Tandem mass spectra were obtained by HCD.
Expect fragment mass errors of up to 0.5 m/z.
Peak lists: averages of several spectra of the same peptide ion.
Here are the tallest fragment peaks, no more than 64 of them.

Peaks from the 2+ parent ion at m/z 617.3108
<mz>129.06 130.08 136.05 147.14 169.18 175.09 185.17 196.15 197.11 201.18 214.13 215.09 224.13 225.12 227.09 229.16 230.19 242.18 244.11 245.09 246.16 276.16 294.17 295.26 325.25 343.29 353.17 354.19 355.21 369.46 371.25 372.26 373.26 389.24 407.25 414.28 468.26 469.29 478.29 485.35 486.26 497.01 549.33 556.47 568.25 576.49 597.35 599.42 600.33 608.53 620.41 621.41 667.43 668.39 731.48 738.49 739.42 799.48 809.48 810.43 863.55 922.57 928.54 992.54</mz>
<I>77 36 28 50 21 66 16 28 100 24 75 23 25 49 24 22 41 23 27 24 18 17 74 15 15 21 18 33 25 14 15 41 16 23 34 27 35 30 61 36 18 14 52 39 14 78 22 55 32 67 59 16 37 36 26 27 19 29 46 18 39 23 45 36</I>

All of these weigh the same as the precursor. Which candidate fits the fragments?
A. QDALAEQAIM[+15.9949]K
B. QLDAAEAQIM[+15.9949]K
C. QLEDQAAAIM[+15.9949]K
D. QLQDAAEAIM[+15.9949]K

Final answer: C, QLEDQAAAIM[+15.9949]K. How many b and y ions match? 5 for A, 6 for B, 12 for C and 9 for D.

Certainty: 0.99
Fragment matches: 129.06 (y1-H2O), 147.14 (y1), 214.13 (a2), 224.13 (b2-H2O), 225.12 (b2-NH3), 242.18 (b2), 276.16 (y2-H2O), 294.17 (y2), 343.29 (a3), 353.17 (b3-H2O), 354.19 (b3-NH3), 371.25 (b3), 389.24 (y3-H2O), 407.25 (y3), 468.26 (b4-H2O), 478.29 (y4), 486.26 (b4), 497.01 (y9++), 549.33 (y5), 597.35 (b5-NH3), 608.53 (prec-H2O++), 620.41 (y6), 621.41 (y6 iso1), 863.55 (y8), 922.57 (b9-H2O), 992.54 (y9)